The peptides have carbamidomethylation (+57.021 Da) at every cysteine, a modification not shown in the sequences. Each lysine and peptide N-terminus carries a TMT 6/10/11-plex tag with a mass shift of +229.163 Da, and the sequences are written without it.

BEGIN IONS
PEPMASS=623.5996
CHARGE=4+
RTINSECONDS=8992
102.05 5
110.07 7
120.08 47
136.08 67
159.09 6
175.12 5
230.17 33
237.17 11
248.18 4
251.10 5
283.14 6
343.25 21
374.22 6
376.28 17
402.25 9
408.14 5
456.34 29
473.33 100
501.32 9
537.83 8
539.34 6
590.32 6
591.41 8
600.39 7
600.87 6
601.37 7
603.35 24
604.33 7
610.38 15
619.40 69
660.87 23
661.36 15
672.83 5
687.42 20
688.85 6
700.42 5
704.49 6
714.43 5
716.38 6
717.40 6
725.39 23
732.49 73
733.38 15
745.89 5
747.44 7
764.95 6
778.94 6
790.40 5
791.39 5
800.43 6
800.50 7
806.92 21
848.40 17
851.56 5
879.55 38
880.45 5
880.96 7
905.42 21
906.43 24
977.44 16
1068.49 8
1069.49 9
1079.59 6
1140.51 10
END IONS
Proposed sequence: ILYLFYEDMKEDPK (0.95); alternatively ILYIFYEDMKEDPK (0.05)
Leucine and isoleucine cannot be told apart here.
Elemental formula: C109[13C]12H186N19[15N]3O31S
Theoretical neutral mass: 2490.3689 Da
Measured neutral mass: 2490.369 Da
Peaks accounted for, assuming the first: 102.05 is E immonium | 120.08 is F immonium | 136.08 is Y immonium | 230.17 is tag ion | 237.17 is y2^2 | 343.25 is b1 | 376.28 is y1 | 408.14 is internal YED | 456.34 is b2 | 473.33 is y2 | 537.83 is y5^2 | 591.41 is a3 | 603.35 is y6^2 | 604.33 is internal DMK | 619.40 is b3 | 660.87 is y7^2 | 704.49 is a4 | 716.38 is y8-H2O^2 | 717.40 is y4 | 725.39 is y8^2 | 732.49 is b4 | 733.38 is internal EDMK | 806.92 is y9^2 | 851.56 is a5 | 879.55 is b5 | 880.45 is y10^2
Probable second peptide in the scan: LSCAEDYLSVVLNR, charge 3, m/z 623.33; its peaks: 175.12 is y1 | 402.25 is y3 | 501.32 is y4 | 590.32 is b3 | 600.39 is y5 | 661.36 is b4 | 687.42 is y6 | 790.40 is b5 | 800.50 is y7 | 905.42 is b6 | 1068.49 is b7

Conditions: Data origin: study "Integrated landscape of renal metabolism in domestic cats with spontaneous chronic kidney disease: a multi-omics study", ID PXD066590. The sample comes from Felis catus. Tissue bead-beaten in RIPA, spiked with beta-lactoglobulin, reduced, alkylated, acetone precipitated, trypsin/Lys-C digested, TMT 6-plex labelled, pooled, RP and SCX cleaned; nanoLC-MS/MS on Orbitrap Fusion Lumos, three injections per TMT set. The sample: material: kidney medulla. Proteins were subjected to digestion with trypsin. These spectra were measured on Orbitrap Fusion Lumos.